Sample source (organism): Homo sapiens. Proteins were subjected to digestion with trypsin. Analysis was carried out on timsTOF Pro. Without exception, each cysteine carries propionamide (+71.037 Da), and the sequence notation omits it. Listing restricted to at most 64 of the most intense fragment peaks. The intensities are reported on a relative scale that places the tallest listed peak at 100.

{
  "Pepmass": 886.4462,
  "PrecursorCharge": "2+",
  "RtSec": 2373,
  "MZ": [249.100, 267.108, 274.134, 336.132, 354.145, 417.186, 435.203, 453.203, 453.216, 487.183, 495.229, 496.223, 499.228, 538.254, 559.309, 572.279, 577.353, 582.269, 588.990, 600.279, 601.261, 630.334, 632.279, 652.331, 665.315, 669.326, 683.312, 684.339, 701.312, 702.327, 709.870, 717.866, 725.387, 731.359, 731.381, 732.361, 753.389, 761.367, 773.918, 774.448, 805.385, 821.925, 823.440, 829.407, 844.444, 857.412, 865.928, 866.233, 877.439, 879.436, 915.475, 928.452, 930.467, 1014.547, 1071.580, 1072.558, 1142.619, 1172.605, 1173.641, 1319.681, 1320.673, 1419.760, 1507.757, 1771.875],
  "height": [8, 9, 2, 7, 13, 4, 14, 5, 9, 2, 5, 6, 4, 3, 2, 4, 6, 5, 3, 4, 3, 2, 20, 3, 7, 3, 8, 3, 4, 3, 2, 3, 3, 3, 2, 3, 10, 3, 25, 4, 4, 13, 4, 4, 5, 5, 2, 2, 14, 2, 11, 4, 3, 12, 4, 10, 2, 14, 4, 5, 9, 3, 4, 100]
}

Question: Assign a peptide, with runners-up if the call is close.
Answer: EHSVFTGVAIVHCSSK
Assignment confidence: firm
Also possible: nothing close

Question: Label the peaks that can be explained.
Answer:
495.229 y4
632.279 y5 +H
731.359 y6 +V
844.444 y7 +I
915.475 y8 +A
1014.547 y9 +V
1071.580 y10 +G
1172.605 y11 +T
1319.681 y12 +F
709.870 y13²⁺ +V
753.389 y14²⁺ +S
821.925 y15²⁺ +H
267.108 b2 +EH
354.145 b3 +S
453.203 b4 +V
600.279 b5 +F
701.312 b6 +T
857.412 b8 +GV
928.452 b9 +A
249.100 b2-H2O
336.132 b3-H2O
435.203 b4-H2O
582.269 b5-H2O
683.312 b6-H2O
630.334 b12-H2O²⁺
572.279 a5
877.439 prec-H2O²⁺
1771.875 prec

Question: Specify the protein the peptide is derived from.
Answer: Probable bifunctional dTTP/UTP pyrophosphatase/methyltransferase protein (ASMTL, O95671), residues 118 to 133.